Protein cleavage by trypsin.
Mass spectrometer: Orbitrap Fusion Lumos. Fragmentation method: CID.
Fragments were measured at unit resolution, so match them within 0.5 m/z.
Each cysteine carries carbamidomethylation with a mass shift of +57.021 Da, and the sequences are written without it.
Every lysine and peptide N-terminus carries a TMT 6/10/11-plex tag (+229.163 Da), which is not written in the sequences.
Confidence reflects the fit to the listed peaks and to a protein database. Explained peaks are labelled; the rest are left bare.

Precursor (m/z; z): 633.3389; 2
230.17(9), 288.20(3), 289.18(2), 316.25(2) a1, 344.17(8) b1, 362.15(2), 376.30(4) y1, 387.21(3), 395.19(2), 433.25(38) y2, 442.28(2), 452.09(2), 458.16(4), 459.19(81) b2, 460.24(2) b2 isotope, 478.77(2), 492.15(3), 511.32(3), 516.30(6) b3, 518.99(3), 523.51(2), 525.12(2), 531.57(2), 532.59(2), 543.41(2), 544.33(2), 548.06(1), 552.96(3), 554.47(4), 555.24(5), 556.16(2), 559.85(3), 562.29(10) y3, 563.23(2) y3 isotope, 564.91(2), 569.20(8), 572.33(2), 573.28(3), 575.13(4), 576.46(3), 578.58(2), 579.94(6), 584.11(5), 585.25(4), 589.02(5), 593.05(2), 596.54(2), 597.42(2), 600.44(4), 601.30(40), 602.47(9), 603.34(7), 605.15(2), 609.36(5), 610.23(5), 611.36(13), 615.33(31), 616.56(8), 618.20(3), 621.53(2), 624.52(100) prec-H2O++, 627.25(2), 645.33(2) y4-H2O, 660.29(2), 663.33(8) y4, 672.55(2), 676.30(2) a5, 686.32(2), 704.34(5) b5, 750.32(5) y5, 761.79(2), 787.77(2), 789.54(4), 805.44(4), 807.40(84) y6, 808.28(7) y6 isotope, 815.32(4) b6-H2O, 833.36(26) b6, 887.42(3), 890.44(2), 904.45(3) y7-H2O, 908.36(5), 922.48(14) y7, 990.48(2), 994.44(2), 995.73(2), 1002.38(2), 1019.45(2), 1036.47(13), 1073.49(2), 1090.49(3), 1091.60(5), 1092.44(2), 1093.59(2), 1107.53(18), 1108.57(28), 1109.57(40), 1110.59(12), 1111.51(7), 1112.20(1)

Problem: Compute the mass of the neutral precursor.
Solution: 1264.663 Da, from (m/z − 1.00728) × 2.

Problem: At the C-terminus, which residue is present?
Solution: It is lysine (K).

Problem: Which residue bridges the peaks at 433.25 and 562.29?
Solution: The separation is 129.04, consistent with glutamate (E) at residue mass 129.04.

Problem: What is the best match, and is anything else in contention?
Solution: NDGSTEGK (high, 99%)

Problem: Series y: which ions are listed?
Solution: y1, y2, y3, y4, y5, y6 and y7.

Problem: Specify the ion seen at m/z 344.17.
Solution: The annotation at m/z 344.17 is b1, which stands for the first residue (N), charge 1+.

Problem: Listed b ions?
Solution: b1, b2, b3, b5 and b6.

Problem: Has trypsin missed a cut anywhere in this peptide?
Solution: It has none.